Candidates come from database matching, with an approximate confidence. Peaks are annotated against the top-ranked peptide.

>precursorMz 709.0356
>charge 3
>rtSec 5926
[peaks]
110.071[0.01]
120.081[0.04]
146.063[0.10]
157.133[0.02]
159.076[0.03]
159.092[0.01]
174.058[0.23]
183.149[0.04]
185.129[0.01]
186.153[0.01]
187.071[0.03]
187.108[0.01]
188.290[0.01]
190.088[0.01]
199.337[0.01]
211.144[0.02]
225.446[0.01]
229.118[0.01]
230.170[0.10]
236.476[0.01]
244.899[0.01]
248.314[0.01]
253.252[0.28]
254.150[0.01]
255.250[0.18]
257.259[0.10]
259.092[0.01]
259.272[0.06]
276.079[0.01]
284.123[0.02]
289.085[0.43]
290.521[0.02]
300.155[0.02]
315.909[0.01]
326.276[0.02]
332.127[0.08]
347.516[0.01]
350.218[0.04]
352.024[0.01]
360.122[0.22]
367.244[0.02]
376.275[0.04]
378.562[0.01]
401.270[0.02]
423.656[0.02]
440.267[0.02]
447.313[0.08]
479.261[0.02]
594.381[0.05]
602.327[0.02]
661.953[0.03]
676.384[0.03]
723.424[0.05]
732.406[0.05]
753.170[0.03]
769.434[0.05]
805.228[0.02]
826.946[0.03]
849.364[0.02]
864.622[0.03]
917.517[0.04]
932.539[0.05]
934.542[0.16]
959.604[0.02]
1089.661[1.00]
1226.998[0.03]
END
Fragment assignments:
376.275: y1
447.313: y2
594.381: y3
723.424: y4
440.267: y5^2+
1089.661: y7
676.384: y9^2+
769.434: y11^2+
826.946: y12^2+
174.058: b1
289.085: b2
360.122: b3
146.063: a1
332.127: a3
157.133: internal AI-CO
159.076: internal DA-CO
183.149: internal PL-CO
185.129: internal AI
187.071: internal DA
187.108: internal SV
211.144: internal PL
229.118: internal ID
300.155: internal DAI
367.244: internal PLR
120.081: imm(F)
230.170: whole tag
Peptide: (+42.01)-MDAIDSVFDPLREFAK(+229.16)
Confidence: 0.99
Mods: acetylation on the N-terminus and a TMT 6/10/11-plex tag on K16
Molecular formula: C93[13C]4H150N21[15N]O29S
Monoisotopic mass: 2124.0764 Da
Precursor mass error: +4.0 ppm
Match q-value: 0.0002
Protein: Protein transport protein Sec61 subunit gamma (KIW84_040530, A0A9D5AIP6)
Taxon: Pisum sativum
Residues whose order the peaks leave open: S6-V7, F8-D9, P10-L11

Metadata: The material is from Lathyrus oleraceus subsp. oleraceus. The sample: material: seed protein isolate. enzyme=trypsin. Mass spectrometer used: Q Exactive.